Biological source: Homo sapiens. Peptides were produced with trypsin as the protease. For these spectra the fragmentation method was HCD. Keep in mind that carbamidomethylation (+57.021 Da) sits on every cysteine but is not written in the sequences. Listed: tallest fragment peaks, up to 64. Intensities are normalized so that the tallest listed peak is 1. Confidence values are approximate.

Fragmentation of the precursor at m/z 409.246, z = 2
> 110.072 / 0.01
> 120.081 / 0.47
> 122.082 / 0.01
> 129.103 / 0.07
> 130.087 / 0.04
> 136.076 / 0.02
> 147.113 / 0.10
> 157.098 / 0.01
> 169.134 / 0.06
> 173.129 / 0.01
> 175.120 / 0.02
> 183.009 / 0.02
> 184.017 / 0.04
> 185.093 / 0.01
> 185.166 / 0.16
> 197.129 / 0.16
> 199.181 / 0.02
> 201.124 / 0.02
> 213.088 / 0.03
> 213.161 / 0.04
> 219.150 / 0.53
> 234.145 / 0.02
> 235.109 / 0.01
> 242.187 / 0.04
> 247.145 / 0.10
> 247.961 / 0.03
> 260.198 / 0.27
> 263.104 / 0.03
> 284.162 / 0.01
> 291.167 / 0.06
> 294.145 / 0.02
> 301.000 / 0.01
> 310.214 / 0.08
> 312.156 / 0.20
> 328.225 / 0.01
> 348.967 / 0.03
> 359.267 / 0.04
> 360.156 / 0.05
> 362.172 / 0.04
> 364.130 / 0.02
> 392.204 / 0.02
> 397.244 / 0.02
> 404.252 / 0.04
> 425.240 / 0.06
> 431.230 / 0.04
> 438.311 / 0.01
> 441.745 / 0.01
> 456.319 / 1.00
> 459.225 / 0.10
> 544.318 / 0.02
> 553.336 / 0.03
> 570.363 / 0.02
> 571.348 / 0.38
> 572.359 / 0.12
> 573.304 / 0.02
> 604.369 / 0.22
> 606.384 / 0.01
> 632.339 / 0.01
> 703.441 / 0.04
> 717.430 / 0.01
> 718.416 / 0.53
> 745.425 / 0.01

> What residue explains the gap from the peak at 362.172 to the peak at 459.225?
Spacing 97.053 -> proline (P), residue mass 97.053.

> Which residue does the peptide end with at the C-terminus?
Lysine, symbol K.

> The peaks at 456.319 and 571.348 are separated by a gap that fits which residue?
gap=115.029; residue=asparagine (N) with deamidation; residue mass=115.027

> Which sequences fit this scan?
VFN[+0.9840]PVIK
Conf.: 99%
Could also be: n/a

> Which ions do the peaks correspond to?
456.32  y4
219.15  a2
718.42  y6
120.08  immonium F
571.35  y5
260.20  y2
312.16  int(N[+0.9840]PV)
197.13  int(PV)
185.17  int(VI-CO)
247.15  b2
459.23  b4
147.11  y1
310.21  int(PVI)
129.10  y1-H2O
169.13  int(PV-CO)
425.24  int(N[+0.9840]PVI)
360.16  int(FN[+0.9840]P)
213.16  int(VI)
359.27  y3
130.09  y1-NH3
362.17  b3
242.19  y2-H2O
431.23  a4
263.10  int(FN[+0.9840])
213.09  int(N[+0.9840]P)
235.11  int(FN[+0.9840]-CO)
438.31  y4-H2O
185.09  int(N[+0.9840]P-CO)